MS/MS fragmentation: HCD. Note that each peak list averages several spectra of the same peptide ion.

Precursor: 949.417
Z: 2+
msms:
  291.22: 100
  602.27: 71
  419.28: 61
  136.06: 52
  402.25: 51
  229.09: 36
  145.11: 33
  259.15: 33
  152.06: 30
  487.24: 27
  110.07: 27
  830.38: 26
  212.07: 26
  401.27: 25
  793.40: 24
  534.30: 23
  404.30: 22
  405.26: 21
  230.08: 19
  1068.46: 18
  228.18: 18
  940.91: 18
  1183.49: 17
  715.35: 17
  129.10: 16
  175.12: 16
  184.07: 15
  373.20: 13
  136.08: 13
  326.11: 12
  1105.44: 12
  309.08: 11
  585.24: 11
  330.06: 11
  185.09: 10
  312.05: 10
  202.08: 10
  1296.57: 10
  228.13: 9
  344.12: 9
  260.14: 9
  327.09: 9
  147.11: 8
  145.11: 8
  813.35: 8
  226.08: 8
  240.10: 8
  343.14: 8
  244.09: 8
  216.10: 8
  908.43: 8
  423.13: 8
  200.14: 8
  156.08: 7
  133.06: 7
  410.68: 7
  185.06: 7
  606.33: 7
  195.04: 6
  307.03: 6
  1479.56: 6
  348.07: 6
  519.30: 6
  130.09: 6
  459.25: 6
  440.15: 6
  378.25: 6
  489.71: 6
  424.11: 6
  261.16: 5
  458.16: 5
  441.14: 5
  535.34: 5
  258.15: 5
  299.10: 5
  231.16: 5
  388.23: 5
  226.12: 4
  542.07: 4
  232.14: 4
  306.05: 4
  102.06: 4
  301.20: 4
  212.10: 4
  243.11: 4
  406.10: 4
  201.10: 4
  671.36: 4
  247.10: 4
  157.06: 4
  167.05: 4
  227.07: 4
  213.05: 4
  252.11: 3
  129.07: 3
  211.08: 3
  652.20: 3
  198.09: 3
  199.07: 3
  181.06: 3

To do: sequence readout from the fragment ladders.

The uncharged mass of the precursor at m/z 949.417 (2+) is 1896.819 Da.

y series from the C-terminal end, starting value H2O + H+ (19.018):
y1 291.22: +272.20 = K(+144.10)
y2 419.28: +128.06 = Q
y3 534.30: +115.02 = D
y5 793.40: +259.10 = a gap that may be C + R, or M + Q (this step gives no order)
y6 908.43: +115.03 = D
y 1068.46: +160.03 = a gap that may be C + G (this step gives no order)
y 1183.49: +115.03 = D
y 1296.57: +113.08 = L/I
Step from the last y ion to MH+: 601.26 = a gap, not read here

b series, reading in from the N-terminus, initial value a proton (1.007):
b1 259.15: +258.14 = N with the terminal +144.10
b2 373.20: +114.05 = N
b3 487.24: +114.04 = N
b4 602.27: +115.03 = D
b5 715.35: +113.08 = L/I
b6 830.38: +115.03 = D
b 1105.44: +275.06 = a gap, not read here
b 1479.56: +374.12 = a gap, not read here
Delta mass, final b ion to full peptide (MH+ minus water): 400.26 = a gap that may be K(+144.10) + Q (this step gives no order)

Partial sequence: [iTRAQ4plex]-NNNDLD[gap 160.03]D[gap 259.10]DQK[iTRAQ4plex]. I and L are not distinguished.

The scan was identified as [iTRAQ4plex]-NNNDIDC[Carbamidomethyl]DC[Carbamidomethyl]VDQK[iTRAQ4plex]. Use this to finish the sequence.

C[Carbamidomethyl] accounts for the 160.03 gap (calc. 160.031).
C[Carbamidomethyl]V accounts for the 259.10 gap (calc. 259.099).
Peptide mass: 1896.819 Da (calculated).

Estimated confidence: 99%
Annotation: 291.22 [y1], 602.27 [b4], 419.28 [y2], 402.25 [y2-NH3], 229.09 [int NN], 145.11 [tag ion], 259.15 [b1], 487.24 [b3], 830.38 [b6], 401.27 [y2-H2O], 793.40 [y5], 534.30 [y3], 230.08 [int ND], 1068.46 [y7], 940.91 [precursor-NH3++], 1183.49 [y8], 715.35 [b5], 373.20 [b2], 1105.44 [b8], 585.24 [b4-NH3], 202.08 [int ND-CO], 1296.57 [y9], 344.12 [int NND], 813.35 [b6-NH3], 244.09 [int DQ], 216.10 [int DQ-CO], 908.43 [y6], 1479.56 [b11], 459.25 [a3], 231.16 [a1], 201.10 [int NN-CO]